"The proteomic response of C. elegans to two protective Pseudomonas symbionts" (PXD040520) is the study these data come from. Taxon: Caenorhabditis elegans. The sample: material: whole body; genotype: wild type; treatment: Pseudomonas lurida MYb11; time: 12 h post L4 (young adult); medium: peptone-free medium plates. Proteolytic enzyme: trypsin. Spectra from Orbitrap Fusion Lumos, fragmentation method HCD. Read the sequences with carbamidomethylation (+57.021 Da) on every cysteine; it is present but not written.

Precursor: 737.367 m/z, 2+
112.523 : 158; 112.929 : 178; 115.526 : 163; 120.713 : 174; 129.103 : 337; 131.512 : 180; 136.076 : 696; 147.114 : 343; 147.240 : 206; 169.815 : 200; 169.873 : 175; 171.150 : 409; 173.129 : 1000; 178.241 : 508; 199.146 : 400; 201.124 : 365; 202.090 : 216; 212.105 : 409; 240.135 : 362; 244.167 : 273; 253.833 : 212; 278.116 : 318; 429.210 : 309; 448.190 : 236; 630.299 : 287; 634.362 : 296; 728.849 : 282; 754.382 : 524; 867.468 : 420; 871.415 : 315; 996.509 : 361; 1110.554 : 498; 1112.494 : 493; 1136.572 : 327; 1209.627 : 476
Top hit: TVYNELTVM[Oxidation]YPK 0.99
Formula: C67H104N14O21S
Theoretical neutral mass: 1472.7221 Da
Bonds covered: 7 of 11
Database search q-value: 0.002
Protein match: Phenylalanine-4-hydroxylase (pah-1, P90925)
Position in protein: 189-200
Protein's organism: Caenorhabditis elegans
Neutral mass: 1472.719 Da
Order not fixed by the main ion series: T1-V2, T7-Y10
Peak identities:
y_1 147.114
y_2 244.167
y_6 754.382
y_7 867.468
y_8 996.509
y_9 1110.554
b_2 201.124
y_1-H2O 129.103
y_10-CH4SO 1209.627
a_2 173.129
immonium Y 136.076